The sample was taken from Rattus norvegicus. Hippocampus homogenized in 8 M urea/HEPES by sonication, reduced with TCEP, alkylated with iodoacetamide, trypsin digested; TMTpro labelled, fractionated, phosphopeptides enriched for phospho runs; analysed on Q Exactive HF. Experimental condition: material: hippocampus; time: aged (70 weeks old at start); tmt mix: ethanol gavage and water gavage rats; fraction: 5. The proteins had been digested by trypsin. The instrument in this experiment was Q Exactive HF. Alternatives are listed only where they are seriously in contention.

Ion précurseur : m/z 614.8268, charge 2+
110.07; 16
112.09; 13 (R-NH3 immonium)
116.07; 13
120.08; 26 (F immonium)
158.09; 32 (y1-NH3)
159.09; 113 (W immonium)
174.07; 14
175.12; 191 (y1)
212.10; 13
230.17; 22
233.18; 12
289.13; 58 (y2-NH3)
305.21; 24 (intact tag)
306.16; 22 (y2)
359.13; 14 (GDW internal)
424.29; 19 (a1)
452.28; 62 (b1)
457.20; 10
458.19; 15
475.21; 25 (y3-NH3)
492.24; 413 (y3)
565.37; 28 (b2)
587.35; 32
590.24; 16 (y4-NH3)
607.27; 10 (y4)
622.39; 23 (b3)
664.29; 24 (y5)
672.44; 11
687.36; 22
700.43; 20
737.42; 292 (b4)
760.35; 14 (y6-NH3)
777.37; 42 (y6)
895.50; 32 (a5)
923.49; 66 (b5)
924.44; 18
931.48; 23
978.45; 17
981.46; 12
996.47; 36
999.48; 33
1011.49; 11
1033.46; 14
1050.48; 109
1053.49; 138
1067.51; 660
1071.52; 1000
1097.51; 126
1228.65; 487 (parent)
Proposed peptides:
- [TMTpro]-FLGDWMR - 0.99
Molecular formula: C51[13C]7H86N12[15N]2O13S | Calculated monoisotopic mass: 1227.6395 Da | Cleavages seen: 6 of 6 | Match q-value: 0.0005 | Species: Rattus norvegicus | Measured neutral mass: 1227.639 Da | Peptide ends: one end was not made by the enzyme